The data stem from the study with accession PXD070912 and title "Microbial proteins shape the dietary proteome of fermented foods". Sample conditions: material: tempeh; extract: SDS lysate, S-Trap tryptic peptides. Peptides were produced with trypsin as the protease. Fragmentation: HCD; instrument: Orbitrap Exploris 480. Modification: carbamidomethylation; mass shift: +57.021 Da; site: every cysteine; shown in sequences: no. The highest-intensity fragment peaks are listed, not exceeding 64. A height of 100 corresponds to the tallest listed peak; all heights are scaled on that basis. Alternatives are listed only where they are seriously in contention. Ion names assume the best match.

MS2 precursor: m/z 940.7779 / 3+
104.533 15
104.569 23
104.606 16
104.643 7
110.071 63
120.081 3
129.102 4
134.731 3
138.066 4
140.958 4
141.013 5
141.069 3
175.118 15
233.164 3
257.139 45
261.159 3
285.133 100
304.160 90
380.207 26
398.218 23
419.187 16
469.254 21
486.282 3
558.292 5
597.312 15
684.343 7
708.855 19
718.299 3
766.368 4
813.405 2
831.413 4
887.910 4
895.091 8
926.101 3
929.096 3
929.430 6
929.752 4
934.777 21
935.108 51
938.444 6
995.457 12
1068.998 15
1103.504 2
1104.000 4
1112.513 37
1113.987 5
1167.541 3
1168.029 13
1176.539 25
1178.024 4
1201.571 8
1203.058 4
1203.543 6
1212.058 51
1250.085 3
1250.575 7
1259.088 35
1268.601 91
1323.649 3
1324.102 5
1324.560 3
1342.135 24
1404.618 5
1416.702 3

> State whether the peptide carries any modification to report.
No modification to report.

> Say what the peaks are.
175.118 y1 +R; 304.160 y2 +E; 419.187 y3 +D; 718.299 y6 +SPD; 558.292 y9++ +KLR; 1416.702 y12 +TAE; 708.855 y12++; 766.368 y13++ +D; 887.910 y15++ +NE; 995.457 y17++ +NT; 1068.998 y18++ +F; 1112.513 y19++ +S; 1176.539 y20++ +Q; 1212.058 y21++ +A; 1268.601 y22++ +L; 1342.135 y23++ +F; 895.091 y23+++; 285.133 b2 +HF; 398.218 b3 +L; 469.254 b4 +A; 597.312 b5 +Q; 684.343 b6 +S; 831.413 b7 +F; 1404.618 b12; 1201.571 b21++; 1259.088 b22++ +D; 929.430 y16-H2O++; 1103.504 y19-H2O++; 1104.000 y19-NH3++; 1167.541 y20-H2O++; 1168.029 y20-NH3++; 1203.058 y21-H2O++; 1203.543 y21-NH3++; 380.207 b3-H2O; 813.405 b7-H2O; 1250.085 b22-H2O++; 1250.575 b22-NH3++; 257.139 a2; 934.777 p-H2O+++; 935.108 p-NH3+++; 233.164 int. FL-CO; 261.159 int. FL; 110.071 Imm-H; 120.081 Imm-F

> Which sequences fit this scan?
HFLAQSFNTNEDTAEKLRSPDDER
Conf.: 0.99
Other possibilities: -